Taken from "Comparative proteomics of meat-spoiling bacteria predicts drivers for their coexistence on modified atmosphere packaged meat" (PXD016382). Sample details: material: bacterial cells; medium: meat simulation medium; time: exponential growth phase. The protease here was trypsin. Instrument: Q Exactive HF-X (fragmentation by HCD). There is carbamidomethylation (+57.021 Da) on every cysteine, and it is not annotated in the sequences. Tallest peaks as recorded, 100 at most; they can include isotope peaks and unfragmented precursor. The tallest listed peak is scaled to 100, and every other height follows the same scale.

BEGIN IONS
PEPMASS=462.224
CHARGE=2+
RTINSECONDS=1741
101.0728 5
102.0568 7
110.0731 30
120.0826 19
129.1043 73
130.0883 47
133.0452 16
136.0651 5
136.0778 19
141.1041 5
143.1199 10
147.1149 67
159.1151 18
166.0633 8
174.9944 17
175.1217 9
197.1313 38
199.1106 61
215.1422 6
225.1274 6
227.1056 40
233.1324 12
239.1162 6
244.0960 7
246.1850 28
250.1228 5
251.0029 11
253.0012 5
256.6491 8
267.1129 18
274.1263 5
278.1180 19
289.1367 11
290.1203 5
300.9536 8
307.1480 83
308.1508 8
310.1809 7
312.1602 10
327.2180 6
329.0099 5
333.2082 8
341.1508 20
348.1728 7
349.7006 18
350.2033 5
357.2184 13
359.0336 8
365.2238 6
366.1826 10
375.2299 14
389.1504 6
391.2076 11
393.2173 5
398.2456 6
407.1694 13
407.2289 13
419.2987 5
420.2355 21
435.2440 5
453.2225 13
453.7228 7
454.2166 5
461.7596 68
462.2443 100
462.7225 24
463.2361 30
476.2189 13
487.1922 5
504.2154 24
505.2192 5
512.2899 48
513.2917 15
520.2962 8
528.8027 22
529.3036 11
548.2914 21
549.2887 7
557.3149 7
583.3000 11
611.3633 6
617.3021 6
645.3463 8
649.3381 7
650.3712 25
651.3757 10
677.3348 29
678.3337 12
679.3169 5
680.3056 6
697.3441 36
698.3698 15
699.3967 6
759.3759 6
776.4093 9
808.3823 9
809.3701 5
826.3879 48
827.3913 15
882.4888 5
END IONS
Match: PENYICK (near certain)
Molecular formula: C40H62N10O13S; Share of listed intensity explained: 40%; Bond coverage: 6 of 6; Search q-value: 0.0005; From protein: Collagenase-like protease (yrrO, A0A1D2LTC6); Protein's organism: Brochothrix thermosphacta; Stretches of unproven order: none
Ions assigned: y2 307.15, y1-H2O 129.10, y1 147.11, a2 199.11, y6 826.39, y1-NH3 130.09, b2 227.11, y5 697.34, b4 504.22, y3 420.24, b3 341.15, immonium Y 136.08, immonium C(cam) 133.05, y6 13C 827.39, prec-H2O^2 453.22, a4 476.22, y4 583.30, y2-H2O 289.14, y6-H2O 808.38, y2 13C 308.15, prec-H2O^2 13C 453.72, immonium E 102.06, b5 617.30, b4-NH3 487.19, y2-NH3 290.12, b4 13C 505.22